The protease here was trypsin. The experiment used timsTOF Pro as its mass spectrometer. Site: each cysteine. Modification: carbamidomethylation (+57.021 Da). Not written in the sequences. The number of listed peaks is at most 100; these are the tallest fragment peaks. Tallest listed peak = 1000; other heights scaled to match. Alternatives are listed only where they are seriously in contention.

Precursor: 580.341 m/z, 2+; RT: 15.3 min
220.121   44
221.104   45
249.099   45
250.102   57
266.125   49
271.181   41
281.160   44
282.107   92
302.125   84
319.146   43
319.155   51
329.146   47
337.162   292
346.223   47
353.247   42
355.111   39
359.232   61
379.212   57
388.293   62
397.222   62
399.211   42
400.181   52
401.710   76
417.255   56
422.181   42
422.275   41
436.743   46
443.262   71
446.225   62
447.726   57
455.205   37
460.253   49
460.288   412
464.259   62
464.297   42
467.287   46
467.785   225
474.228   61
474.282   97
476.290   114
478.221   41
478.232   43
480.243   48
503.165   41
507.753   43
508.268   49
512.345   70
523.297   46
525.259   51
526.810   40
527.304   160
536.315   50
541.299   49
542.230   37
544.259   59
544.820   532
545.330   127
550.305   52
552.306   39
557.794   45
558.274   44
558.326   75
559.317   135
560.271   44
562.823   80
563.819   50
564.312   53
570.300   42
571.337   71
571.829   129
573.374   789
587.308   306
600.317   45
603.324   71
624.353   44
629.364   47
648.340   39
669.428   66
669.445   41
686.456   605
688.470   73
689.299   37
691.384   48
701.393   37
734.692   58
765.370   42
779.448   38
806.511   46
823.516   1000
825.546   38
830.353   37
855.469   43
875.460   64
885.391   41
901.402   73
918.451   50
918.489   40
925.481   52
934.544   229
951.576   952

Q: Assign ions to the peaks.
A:
460.29: y4
573.37: y5
686.46: y6
823.52: y7
951.58: y8
476.29: y8^2
544.82: y9^2
337.16: b3
587.31: b5
436.74: b8^2
443.26: y4-NH3
669.43: y6-NH3
934.54: y8-NH3
467.29: y8-H2O^2
319.16: b3-H2O
571.34: parent-H2O^2
571.83: parent-NH3^2
266.13: int HQ
379.21: int QHL

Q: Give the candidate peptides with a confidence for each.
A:
  AHQHLLTAIR, firm